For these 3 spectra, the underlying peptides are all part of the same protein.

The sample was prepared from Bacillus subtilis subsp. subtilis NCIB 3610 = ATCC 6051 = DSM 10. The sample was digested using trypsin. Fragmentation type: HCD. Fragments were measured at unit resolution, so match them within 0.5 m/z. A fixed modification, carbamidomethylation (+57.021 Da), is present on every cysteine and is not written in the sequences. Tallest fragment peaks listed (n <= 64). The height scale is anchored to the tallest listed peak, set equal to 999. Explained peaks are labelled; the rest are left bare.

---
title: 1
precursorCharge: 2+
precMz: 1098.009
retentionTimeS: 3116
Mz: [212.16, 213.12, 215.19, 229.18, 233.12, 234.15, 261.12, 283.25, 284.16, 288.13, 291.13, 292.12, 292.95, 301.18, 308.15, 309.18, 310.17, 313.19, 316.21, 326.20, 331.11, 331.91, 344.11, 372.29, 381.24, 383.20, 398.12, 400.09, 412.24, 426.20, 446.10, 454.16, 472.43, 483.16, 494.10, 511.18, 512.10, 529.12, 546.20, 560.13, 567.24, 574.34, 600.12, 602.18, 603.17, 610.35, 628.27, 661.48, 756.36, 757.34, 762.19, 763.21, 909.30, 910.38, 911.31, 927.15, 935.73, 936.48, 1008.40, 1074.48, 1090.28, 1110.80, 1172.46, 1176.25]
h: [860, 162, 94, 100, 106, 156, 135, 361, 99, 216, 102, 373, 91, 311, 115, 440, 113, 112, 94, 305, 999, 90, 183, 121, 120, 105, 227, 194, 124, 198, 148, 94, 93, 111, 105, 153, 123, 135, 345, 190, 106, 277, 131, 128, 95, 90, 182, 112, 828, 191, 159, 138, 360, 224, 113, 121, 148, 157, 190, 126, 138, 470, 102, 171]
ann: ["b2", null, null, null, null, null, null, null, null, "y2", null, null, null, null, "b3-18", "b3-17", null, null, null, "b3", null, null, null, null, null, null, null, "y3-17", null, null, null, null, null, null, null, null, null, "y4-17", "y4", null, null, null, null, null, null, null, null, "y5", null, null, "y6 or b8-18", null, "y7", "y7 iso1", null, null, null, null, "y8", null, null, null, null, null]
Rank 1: NPNPNADGFPYVFTDEELR
Conf.: 0.99

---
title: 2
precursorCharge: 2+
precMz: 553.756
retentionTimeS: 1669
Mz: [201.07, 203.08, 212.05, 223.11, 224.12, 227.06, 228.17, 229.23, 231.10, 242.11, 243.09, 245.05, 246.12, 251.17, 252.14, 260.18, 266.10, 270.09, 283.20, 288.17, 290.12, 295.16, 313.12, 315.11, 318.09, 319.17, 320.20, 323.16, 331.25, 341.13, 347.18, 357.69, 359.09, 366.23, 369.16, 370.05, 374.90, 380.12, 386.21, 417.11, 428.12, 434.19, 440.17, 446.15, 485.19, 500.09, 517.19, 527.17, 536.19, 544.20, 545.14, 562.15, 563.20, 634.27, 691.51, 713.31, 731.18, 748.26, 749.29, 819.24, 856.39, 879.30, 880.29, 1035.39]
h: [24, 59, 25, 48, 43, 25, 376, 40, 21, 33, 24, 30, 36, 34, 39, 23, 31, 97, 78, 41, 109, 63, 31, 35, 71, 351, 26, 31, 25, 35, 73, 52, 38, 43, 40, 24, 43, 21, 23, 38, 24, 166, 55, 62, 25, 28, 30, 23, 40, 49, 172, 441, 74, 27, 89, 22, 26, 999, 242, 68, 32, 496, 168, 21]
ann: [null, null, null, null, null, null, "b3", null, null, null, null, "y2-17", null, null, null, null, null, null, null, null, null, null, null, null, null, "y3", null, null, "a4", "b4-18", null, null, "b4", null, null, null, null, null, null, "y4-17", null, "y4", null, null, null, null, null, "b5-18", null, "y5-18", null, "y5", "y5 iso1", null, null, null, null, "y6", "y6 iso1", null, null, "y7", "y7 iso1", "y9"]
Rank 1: AGVMWQDGSR
Conf.: 0.99

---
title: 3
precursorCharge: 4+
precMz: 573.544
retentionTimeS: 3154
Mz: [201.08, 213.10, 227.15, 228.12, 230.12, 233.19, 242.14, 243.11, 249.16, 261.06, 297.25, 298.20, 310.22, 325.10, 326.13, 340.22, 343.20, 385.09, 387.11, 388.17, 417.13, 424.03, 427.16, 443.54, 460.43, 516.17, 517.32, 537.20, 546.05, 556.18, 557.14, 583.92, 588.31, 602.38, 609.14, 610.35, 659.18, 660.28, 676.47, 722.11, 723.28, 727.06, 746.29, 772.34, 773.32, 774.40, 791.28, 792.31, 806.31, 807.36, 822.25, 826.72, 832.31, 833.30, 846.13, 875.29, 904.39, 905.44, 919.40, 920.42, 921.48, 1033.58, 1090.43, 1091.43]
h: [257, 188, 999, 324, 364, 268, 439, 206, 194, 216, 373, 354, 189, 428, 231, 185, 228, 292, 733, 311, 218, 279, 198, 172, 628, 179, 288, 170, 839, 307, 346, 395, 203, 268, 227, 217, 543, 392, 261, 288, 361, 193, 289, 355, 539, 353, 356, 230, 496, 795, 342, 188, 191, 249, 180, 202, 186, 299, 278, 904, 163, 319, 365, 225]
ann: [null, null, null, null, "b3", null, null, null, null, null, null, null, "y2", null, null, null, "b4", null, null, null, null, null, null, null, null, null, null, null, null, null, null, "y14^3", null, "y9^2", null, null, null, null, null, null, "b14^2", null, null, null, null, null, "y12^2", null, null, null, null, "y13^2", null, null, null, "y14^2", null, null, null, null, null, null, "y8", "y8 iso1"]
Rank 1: SAAILSPAETFLPFHHDFYK
Conf.: 0.99

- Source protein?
  Uncharacterized carboxylesterase nap (nap, P96688).

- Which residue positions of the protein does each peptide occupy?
  SAAILSPAETFLPFHHDFYK (149-168), AGVMWQDGSR (203-212), NPNPNADGFPYVFTDEELR (213-231).

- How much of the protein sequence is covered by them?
  49 of 300 amino acid residues (16%).